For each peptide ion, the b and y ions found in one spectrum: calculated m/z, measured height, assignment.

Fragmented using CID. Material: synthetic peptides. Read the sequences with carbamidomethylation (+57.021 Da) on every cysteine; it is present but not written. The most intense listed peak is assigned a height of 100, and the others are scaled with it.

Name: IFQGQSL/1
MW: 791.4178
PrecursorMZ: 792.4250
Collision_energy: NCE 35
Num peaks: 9
261.160 5 b(2)
347.193 8 y(3)
389.218 36 b(3)
404.214 5 y(4)
446.240 16 b(4)
532.273 91 y(5)
574.298 100 b(5)
661.330 87 b(6)
679.341 13 y(6)

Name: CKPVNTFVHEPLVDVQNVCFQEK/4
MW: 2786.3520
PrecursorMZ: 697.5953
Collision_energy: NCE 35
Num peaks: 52
243.131 5 b(4)++
276.155 3 y(2)
356.160 4 y(5)++
386.186 3 b(3)
404.214 4 y(3)
405.694 2 y(6)++
424.210 2 b(7)++
437.217 1 b(11)+++
462.716 8 y(7)++
485.254 2 b(4)
507.934 4 b(13)+++
526.745 11 y(8)++
542.274 3 b(9)++
546.277 23 b(14)+++
551.282 17 y(4)
576.279 9 y(9)++
579.299 20 b(15)+++
599.297 3 b(5)
606.795 14 b(10)++
614.633 2 y(15)+++
621.986 21 b(16)+++
633.793 6 y(10)++
655.322 7 b(11)++
660.000 28 b(17)+++
683.327 9 y(11)++
711.313 89 y(5)
711.864 41 b(12)++
730.361 3 y(18)+++
739.869 2 y(12)++
746.366 11 b(19)+++
761.398 40 b(13)++
768.376 2 y(19)+++
788.395 2 y(13)++
795.389 7 b(20)+++
801.398 5 y(20)+++
810.381 24 y(6)
818.911 100 b(14)++
838.075 21 b(21)+++
847.413 6 b(7)
868.445 59 b(15)++
876.448 3 y(22)+++
881.089 27 b(22)+++
921.446 2 y(15)++
924.424 39 y(7)
932.475 44 b(16)++
946.482 4 b(8)
989.496 29 b(17)++
1039.030 5 b(18)++
1052.483 9 y(8)
1083.540 1 b(9)
1095.038 1 y(18)++
1119.046 2 b(19)++

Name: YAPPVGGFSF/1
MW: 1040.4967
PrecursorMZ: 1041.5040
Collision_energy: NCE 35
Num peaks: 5
642.325 2 b(7)
710.351 1 y(7)
789.393 9 b(8)
807.404 100 y(8)
876.425 5 b(9)

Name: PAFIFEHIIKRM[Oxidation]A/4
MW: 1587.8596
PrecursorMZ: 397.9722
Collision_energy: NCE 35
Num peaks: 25
169.097 15 b(2)
261.147 9 y(4)++
295.509 32 y(7)+++
316.166 17 b(3)
317.689 9 y(5)++
338.524 4 y(8)+++
374.231 26 y(6)++
387.546 15 y(9)+++
421.713 11 b(7)++
425.241 13 y(10)+++
429.250 28 b(4)
442.760 51 y(7)++
474.264 64 y(11)+++
478.255 4 b(8)++
497.943 72 y(12)+++
500.611 8 b(12)+++
507.282 98 y(8)++
521.286 8 y(4)
576.318 11 b(5)
580.816 100 y(9)++
634.370 8 y(5)
637.358 83 y(10)++
705.361 4 b(6)
710.892 9 y(11)++
747.455 2 y(6)

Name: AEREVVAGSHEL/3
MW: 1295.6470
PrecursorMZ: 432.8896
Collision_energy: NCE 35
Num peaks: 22
199.605 3 y(3)++
201.087 3 b(2)
271.632 5 y(5)++
293.153 11 b(5)++
307.151 86 y(6)++
342.687 87 b(6)++
356.685 22 y(7)++
357.188 13 b(3)
378.206 68 b(7)++
398.203 3 y(3)
406.717 9 b(8)++
485.235 16 y(4)
486.231 8 b(4)
518.762 1 b(10)++
542.257 92 y(5)
548.791 3 y(10)++
583.283 6 b(11)++
585.299 34 b(5)
613.294 100 y(6)
684.367 39 b(6)
712.362 6 y(7)
755.405 3 b(7)